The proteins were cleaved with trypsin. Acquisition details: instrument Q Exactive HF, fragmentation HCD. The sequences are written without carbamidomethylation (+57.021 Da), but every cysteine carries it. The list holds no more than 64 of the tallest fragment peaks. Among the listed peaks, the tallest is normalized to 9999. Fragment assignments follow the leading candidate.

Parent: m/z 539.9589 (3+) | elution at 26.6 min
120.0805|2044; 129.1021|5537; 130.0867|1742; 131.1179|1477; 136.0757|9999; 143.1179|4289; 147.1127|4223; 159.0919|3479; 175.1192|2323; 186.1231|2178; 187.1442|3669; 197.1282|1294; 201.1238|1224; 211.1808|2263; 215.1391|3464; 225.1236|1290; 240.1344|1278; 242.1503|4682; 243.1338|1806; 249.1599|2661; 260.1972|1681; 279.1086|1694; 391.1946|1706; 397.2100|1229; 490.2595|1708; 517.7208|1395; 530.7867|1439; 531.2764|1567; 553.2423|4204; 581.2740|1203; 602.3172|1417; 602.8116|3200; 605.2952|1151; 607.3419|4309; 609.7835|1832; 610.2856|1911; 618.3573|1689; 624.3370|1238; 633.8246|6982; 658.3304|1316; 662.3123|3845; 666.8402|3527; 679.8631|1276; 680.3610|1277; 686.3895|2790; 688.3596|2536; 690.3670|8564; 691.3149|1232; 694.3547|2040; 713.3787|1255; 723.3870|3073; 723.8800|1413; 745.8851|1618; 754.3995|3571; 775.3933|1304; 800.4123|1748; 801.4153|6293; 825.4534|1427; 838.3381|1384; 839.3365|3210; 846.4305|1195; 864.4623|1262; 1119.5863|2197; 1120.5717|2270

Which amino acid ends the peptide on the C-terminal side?
Lysine, symbol K.

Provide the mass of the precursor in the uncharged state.
1616.855 Da, found by subtracting 1.00728 from the m/z and multiplying the difference by 3.

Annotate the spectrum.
[(147.1127, "y1"), (397.2100, "y3"), (607.3419, "y5"), (1119.5863, "y9"), (624.3370, "y10++"), (688.3596, "y11++"), (243.1338, "b2"), (825.4534, "b7"), (129.1021, "y1-H2O"), (130.0867, "y1-NH3"), (679.8631, "y11-NH3++"), (225.1236, "b2-H2O"), (680.3610, "b6-NH3"), (602.8116, "b10-NH3++"), (215.1391, "a2"), (723.3870, "internal-PTQWPL"), (136.0757, "imm(Y)"), (159.0919, "imm(W)")]

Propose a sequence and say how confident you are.
LEQKPTQWPLYSK [0.99]

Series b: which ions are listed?
b2 and b7.

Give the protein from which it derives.
Hyaluronidase (SMAX5B_002348, A0A2U9BFR0), residues 25 to 37 (shared; other genes: 2).

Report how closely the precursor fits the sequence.
Computed m/z 539.9594, giving -0.8 ppm error.

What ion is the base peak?
That peak, m/z 136.0757, is imm(Y): the immonium ion of tyrosine.